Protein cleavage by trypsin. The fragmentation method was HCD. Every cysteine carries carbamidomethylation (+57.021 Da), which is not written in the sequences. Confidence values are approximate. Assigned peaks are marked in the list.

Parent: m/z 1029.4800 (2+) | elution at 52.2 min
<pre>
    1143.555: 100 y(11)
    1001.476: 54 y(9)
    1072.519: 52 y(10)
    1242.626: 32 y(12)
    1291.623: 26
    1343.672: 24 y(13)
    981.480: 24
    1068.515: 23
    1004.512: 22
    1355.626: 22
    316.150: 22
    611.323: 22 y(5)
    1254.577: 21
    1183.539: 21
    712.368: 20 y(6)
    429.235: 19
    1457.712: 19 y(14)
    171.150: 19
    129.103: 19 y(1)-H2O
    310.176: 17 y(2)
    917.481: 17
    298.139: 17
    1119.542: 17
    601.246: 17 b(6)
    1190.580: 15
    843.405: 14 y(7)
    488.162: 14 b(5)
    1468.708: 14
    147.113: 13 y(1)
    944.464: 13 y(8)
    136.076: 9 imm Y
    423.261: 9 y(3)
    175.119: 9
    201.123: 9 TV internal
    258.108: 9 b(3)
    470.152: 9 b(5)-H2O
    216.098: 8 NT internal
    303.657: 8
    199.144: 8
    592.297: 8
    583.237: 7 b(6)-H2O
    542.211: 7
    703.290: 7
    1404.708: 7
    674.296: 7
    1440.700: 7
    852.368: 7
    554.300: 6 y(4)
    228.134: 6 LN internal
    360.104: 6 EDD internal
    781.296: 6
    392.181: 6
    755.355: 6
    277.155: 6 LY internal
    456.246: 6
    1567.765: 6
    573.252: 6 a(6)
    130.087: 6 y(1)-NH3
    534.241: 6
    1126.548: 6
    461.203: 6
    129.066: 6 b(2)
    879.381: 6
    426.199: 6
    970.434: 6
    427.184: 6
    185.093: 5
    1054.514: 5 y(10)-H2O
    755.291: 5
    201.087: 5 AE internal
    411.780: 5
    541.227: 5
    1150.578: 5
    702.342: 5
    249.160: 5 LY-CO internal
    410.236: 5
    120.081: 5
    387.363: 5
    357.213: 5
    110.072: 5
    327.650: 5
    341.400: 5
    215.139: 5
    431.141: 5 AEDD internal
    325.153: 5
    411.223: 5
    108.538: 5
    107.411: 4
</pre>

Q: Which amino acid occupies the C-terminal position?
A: Lysine, K.

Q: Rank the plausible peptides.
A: GAEDDLNTVAAGTMTGMLYK
P(correct): 99%
Other candidates: none found

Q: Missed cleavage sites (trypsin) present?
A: Zero missed sites.

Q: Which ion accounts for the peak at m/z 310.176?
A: The m/z 310.176 peak is y(2), meaning the last 2 residues (YK), charge 1+.

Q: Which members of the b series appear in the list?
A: b2, b3, b5 and b6.